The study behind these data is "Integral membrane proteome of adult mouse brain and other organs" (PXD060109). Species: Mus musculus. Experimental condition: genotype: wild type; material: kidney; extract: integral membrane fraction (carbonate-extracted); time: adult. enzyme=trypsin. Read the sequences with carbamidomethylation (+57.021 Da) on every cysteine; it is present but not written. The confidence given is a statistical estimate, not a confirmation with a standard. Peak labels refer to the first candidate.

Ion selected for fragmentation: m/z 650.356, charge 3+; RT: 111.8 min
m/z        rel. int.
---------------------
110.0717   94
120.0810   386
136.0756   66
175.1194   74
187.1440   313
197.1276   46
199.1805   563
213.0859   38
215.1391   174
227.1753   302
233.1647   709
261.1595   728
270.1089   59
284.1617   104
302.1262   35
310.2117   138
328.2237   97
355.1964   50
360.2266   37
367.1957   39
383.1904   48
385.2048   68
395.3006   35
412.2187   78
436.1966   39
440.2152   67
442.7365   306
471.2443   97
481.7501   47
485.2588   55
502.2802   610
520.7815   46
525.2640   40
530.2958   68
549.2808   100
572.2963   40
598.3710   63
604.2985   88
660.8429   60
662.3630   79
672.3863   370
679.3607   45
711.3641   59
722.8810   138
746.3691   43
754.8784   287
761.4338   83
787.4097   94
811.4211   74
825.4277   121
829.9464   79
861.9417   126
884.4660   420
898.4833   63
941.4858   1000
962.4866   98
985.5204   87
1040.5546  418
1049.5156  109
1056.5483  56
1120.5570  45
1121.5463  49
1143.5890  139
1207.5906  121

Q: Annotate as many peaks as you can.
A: y1 at 175.1194; y3 at 436.1966; y4 at 549.2808; y5 at 662.3630; y6 at 825.4277; y7 at 962.4866; y7(2+) at 481.7501; y8 at 1049.5156; y8(2+) at 525.2640; y9 at 1120.5570; y10 at 1207.5906; y10(2+) at 604.2985; y11(2+) at 660.8429; y12(2+) at 711.3641; y13(2+) at 754.8784; y14(2+) at 811.4211; y15(2+) at 861.9417; b2 at 227.1753; b3 at 328.2237; y5-64 at 598.3710; y6-64 at 761.4338; y7-64 at 898.4833; y8-64 at 985.5204; y10-64 at 1143.5890; y10-64(2+) at 572.2963; y12-64(2+) at 679.3607; y13-64(2+) at 722.8810; y13-17(2+) at 746.3691; y15-64(2+) at 829.9464; b3-18 at 310.2117; a2 at 199.1805; immonium H at 110.0717; immonium Y at 136.0756

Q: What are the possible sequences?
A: ILTISTLSASHYILM[Oxidation]NR
Probability: 99%
Apparently also in the isolation window: FLVGPDGIPVMR [z=2] - b2 at 261.1595; b3 at 360.2266; y4 at 502.2802; y6 at 672.3863; y7 at 787.4097; y8 at 884.4660; y9 at 941.4858; y10 at 1040.5546